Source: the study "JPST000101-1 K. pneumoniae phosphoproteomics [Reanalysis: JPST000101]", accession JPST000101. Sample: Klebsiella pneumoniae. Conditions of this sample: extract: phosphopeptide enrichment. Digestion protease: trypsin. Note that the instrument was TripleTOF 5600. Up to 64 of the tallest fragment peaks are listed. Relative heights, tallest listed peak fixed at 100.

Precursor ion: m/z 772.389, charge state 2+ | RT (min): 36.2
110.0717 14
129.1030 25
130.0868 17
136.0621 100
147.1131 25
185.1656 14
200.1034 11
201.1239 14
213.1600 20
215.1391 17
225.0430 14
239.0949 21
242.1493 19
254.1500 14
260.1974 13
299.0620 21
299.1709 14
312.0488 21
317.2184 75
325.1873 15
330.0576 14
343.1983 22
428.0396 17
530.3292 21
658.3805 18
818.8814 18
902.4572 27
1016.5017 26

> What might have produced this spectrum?
AGLTGQNEDQNVGIK
Estimated probability: 0.99
Also possible: none

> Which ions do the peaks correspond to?
y1 (147.1131); y2 (260.1974); y3 (317.2184); y5 (530.3292); y6 (658.3805); y8 (902.4572); y9 (1016.5017); b3 (242.1493); b4 (343.1983); y1-H2O (129.1030); y1-NH3 (130.0868); b4-H2O (325.1873); int LT (215.1391)